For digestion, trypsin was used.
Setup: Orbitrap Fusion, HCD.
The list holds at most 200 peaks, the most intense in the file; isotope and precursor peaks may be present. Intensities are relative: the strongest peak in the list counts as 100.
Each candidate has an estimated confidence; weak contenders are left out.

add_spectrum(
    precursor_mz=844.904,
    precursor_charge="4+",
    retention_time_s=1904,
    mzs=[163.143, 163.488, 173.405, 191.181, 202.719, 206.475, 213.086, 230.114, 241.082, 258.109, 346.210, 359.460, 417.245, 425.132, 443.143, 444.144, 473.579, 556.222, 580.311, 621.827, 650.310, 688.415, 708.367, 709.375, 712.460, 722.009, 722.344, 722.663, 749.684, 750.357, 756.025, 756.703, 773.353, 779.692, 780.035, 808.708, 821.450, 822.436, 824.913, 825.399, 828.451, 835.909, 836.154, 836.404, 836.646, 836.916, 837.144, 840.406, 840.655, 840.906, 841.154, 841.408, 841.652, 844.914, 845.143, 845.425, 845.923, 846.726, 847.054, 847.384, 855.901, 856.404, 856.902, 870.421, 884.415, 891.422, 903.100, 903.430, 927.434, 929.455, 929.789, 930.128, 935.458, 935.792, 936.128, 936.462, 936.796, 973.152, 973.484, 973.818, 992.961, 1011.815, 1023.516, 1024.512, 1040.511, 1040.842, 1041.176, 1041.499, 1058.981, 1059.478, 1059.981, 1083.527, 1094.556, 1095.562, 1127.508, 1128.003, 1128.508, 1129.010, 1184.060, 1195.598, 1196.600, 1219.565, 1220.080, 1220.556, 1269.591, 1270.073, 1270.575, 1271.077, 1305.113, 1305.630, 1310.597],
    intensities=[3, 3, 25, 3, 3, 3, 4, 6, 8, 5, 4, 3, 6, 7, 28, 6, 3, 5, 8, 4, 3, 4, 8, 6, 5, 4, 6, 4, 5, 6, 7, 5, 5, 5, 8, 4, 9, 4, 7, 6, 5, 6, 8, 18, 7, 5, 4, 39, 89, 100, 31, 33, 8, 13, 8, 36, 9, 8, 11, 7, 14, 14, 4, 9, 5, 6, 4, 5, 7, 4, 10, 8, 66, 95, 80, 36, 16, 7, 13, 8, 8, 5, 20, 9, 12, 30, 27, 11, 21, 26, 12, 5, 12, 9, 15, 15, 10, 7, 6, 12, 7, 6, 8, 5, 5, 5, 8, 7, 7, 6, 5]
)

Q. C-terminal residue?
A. Lysine, symbol K.

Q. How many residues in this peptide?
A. Length: 32 residues.

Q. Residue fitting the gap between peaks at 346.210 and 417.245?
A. The two peaks differ by 71.035; this matches alanine (A), residue mass 71.037.

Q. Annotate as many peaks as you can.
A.
213.086	PD internal
230.114	a2
241.082	b2-17
258.109	b2
346.210	y3
417.245	y4
443.143	b4-17
444.144	b4-17 iso1
556.222	b5-17
580.311	y5
621.827	b12-18^2
708.367	y6
709.375	y6 iso1
821.450	y7
824.913	b16-18^2
825.399	b16-17^2
840.406	b8
840.655	parent-17^4
840.906	parent-17^4 iso1
841.154	parent-17^4 iso2
841.408	parent-17^4 iso3
855.901	y16^2
856.404	y16^2 iso1
856.902	y16^2 iso2
903.100	y26^3
903.430	y26^3 iso1
935.458	y27^3
935.792	y27^3 iso1
936.128	y27^3 iso2
936.462	y27^3 iso3
973.152	y28^3
973.484	y28^3 iso1
973.818	y28^3 iso2
1023.516	y9
1024.512	y9 iso1
1040.511	y30^3
1040.842	y30^3 iso1
1041.176	y30^3 iso2
1058.981	y20^2
1059.478	y20^2 iso1
1059.981	y20^2 iso2
1083.527	y31^3
1094.556	y10
1095.562	y10 iso1
1127.508	y21^2
1128.003	y21^2 iso1
1128.508	y21^2 iso2
1129.010	y21^2 iso3
1184.060	y22^2
1195.598	y11
1196.600	y11 iso1
1219.565	y23^2
1269.591	b25-18^2
1270.073	b25-17^2
1270.575	b25-17^2 iso1
1271.077	b25-17^2 iso2
1310.597	y12

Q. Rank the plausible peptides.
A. QESDLPVAVALHPDGHPDSTDTASDIQYAAQK
Reliability: 99%

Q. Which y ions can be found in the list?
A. y3, y4, y5, y6, y7, y9, y10, y11, y12, y16, y20, y21, y22, y23, y26, y27, y28, y30 and y31.

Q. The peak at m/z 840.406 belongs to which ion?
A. The identity of the m/z 840.406 peak is b8: the first 8 residues (QESDLPVA), charge 1+.

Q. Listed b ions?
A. b2 and b8.

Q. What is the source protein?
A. Methylenetetrahydrofolate reductase (metF, A0A0D8FTE4), residues 135 to 166.